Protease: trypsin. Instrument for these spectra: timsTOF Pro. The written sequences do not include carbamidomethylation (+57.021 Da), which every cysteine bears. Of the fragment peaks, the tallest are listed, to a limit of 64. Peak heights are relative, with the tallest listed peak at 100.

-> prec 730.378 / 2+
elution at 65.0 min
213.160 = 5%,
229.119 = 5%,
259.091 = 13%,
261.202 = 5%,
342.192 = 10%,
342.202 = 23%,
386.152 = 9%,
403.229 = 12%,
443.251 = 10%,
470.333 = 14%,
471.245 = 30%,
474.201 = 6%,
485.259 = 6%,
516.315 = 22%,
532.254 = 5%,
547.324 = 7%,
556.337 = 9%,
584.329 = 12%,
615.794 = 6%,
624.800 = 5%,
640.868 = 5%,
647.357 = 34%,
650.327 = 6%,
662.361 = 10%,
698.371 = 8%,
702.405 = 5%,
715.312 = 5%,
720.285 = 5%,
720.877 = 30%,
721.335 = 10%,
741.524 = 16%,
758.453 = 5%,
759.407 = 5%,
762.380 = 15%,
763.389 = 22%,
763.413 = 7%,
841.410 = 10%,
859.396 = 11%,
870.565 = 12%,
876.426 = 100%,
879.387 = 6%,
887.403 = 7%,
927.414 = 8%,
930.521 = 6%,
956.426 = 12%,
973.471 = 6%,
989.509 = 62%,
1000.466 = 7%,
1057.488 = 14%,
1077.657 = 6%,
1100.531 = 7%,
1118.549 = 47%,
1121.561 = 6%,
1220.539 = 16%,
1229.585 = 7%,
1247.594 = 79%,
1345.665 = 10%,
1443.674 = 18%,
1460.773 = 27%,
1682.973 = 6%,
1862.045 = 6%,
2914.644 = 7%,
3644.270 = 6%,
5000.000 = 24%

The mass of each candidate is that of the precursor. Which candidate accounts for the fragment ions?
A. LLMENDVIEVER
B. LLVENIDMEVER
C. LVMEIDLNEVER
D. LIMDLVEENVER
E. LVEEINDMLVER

Selected: E, LVEEINDMLVER. Count of matched b and y ions: 1 for A, 1 for B, 4 for C, 1 for D and 13 for E.

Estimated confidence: high
Peak labels: [(213.160, "b2"), (229.119, "int(VE)"), (259.091, "int(EE)"), (342.202, "b3"), (403.229, "y3"), (443.251, "a4"), (471.245, "b4"), (474.201, "int(INDM)"), (516.315, "y4"), (556.337, "a5"), (584.329, "b5"), (647.357, "y5"), (698.371, "b6"), (762.380, "y6"), (859.396, "y7-NH3"), (876.426, "y7"), (927.414, "b8-NH3"), (989.509, "y8"), (1100.531, "y9-H2O"), (1118.549, "y9"), (1229.585, "y10-H2O"), (1247.594, "y10")]